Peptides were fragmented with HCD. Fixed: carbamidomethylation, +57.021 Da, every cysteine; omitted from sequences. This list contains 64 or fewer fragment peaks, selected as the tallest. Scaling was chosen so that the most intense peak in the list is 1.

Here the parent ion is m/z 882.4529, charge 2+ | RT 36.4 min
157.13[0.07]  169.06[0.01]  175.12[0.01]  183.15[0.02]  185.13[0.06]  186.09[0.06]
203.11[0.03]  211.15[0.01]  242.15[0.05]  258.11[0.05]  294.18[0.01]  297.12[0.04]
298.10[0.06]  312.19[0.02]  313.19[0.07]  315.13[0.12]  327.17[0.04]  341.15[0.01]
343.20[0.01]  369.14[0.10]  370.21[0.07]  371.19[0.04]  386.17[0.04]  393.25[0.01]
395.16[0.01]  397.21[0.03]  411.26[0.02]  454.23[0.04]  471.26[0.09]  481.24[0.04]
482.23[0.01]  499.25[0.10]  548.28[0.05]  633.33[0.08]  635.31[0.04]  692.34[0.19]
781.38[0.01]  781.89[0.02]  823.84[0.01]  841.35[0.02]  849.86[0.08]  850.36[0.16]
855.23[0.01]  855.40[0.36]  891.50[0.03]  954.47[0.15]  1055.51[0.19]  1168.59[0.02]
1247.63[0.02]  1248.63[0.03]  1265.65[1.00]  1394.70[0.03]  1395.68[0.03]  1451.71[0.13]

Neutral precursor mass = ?
Mass (neutral) 1762.891 Da, computed as (m/z − 1.00728) × 2.

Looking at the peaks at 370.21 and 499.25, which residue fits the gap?
Taking the difference yields 129.04, in agreement with glutamate (E), residue mass 129.04.

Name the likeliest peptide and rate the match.
1. ALQGEPLTVYGSGSQTR (99%)

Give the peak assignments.
175.12 (y1), 548.28 (y5), 635.31 (y6), 692.34 (y7), 855.40 (y8), 954.47 (y9), 1055.51 (y10), 1168.59 (y11), 1265.65 (y12), 633.33 (y12++), 1394.70 (y13), 1451.71 (y14), 185.13 (b2), 313.19 (b3), 370.21 (b4), 499.25 (b5), 1247.63 (y12-H2O), 1248.63 (y12-NH3), 781.38 (y15-H2O++), 481.24 (b5-H2O), 482.23 (b5-NH3), 891.50 (b9-H2O), 157.13 (a2), 471.26 (a5), 183.15 (internal PL-CO), 186.09 (internal QG), 211.15 (internal PL), 242.15 (internal LQ), 294.18 (internal PLT-H2O), 297.12 (internal QGE-H2O), 312.19 (internal PLT), 315.13 (internal QGE), 397.21 (internal GEPL), 411.26 (internal PLTV)

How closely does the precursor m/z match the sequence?
The calculated value is m/z 882.4498, and the resulting error is +3.6 ppm.

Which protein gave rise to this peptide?
UDP-glucuronic acid decarboxylase 1 (UXS1, Q8NBZ7), residues 281 to 297.

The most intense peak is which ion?
The annotation at m/z 1265.65 is y12, which stands for the last 12 residues (PLTVYGSGSQTR), charge 1+.

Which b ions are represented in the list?
b2, b3, b4 and b5.